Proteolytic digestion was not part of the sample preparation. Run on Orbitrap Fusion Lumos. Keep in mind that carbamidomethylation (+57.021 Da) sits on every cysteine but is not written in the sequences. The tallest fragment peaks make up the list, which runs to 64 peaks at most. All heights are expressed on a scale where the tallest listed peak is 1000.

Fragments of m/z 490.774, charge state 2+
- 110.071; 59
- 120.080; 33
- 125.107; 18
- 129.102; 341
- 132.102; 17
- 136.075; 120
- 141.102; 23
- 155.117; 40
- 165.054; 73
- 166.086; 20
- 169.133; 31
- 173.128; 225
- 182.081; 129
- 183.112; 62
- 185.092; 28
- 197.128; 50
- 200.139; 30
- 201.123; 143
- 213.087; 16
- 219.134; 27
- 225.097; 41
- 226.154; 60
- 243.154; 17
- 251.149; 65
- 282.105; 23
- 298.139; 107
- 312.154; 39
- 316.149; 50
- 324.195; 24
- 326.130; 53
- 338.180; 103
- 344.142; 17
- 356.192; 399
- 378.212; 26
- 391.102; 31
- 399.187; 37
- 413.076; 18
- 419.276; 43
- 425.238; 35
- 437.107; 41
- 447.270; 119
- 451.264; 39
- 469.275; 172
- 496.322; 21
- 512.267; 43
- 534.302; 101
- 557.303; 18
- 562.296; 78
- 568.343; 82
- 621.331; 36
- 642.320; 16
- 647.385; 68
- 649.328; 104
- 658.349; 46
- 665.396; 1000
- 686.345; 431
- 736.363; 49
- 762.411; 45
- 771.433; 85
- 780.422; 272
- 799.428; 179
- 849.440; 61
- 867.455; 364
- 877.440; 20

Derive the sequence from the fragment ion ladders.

Precursor record: m/z 490.774 | charge 2+ | neutral mass 979.533 Da.

The y series goes from the C-terminus, and its starting value is water plus a proton (19.018):
y2 219.134: +200.116 = a gap that may be L/I + S, or T + V (this step gives no order)
y4 469.275: +250.141 = a gap that may be H + L/I (this step gives no order)
y5 568.343: +99.068 = V
y6 665.396: +97.053 = P
y7 780.422: +115.026 = D
y8 867.455: +87.033 = S
Remainder from the last y ion to MH+: 113.09 = L/I

b ladder from the N-terminus, baseline proton = 1.007:
b2 201.123: +200.116 = a gap that may be L/I + S, or T + V (this step gives no order)
b3 316.149: +115.026 = D
b5 512.267: +196.118 = a gap that may be P + V (this step gives no order)
b6 649.328: +137.061 = H
b7 762.411: +113.083 = L/I
Delta mass, final b ion to full peptide (MH+ minus water): 200.12 = a gap that may be L/I + S, or T + V (this step gives no order)

The steps fix LSDPVHL(200.116 Da), where a mass stands for residues that they leave open. Read L as L or I.

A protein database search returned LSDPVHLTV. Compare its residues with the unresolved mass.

- TV: calculated 200.116, observed 200.116
Its calculated mass is 979.534 Da, and the precursor gives 979.533.

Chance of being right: 0.99
Annotation:
  219.134 y2 +TV
  469.275 y4 +HL
  568.343 y5 +V
  665.396 y6 +P
  780.422 y7 +D
  867.455 y8 +S
  201.123 b2 +LS
  316.149 b3 +D
  512.267 b5 +PV
  649.328 b6 +H
  762.411 b7 +L
  451.264 y4-H2O
  647.385 y6-H2O
  324.195 y6-H2O^2
  849.440 y8-H2O
  183.112 b2-H2O
  298.139 b3-H2O
  173.128 a2
  621.331 a6
  169.133 internal PV-CO
  185.092 internal DP-CO
  197.128 internal PV
  213.087 internal DP
  251.149 internal HL
  312.154 internal DPV
  399.187 internal SDPV
  447.270 internal PVHL
  110.071 imm. H